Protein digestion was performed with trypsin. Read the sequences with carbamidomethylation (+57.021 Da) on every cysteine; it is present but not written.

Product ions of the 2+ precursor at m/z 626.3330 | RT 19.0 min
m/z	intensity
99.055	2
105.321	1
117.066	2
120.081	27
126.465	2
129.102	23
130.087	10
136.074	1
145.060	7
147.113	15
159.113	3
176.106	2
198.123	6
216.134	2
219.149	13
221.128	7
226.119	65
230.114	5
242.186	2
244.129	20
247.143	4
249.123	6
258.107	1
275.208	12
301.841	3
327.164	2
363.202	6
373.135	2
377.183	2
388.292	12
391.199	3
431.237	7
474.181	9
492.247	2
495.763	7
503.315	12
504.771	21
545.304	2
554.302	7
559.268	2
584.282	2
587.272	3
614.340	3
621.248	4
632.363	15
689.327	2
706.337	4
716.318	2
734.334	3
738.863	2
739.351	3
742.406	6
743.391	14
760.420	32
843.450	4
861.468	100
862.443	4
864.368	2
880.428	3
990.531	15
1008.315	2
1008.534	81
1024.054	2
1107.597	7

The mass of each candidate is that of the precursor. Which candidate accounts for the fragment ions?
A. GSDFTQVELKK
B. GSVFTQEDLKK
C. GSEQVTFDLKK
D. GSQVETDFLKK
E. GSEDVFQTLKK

Answer B: GSVFTQEDLKK.

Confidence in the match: 99%
Matched peaks: {"117.066": "a2", "120.081": "imm(F)", "129.102": "y1-H2O", "130.087": "y1-NH3", "145.060": "b2", "147.113": "y1", "216.134": "a3", "219.149": "int VF-CO", "221.128": "int FT-CO", "226.119": "b3-H2O", "230.114": "int TQ", "242.186": "int LK", "244.129": "b3", "247.143": "int VF", "249.123": "int FT", "258.107": "int QE", "275.208": "y2", "363.202": "a4", "373.135": "int QED", "377.183": "int FTQ", "388.292": "y3", "391.199": "b4", "431.237": "y7++", "474.181": "int TQED", "492.247": "b5", "495.763": "y8-H2O++", "503.315": "y4", "504.771": "y8++", "545.304": "y9-H2O++", "554.302": "y9++", "632.363": "y5", "742.406": "y6-H2O", "743.391": "y6-NH3", "760.420": "y6", "843.450": "y7-H2O", "861.468": "y7", "864.368": "b8", "990.531": "y8-H2O", "1008.534": "y8", "1107.597": "y9"}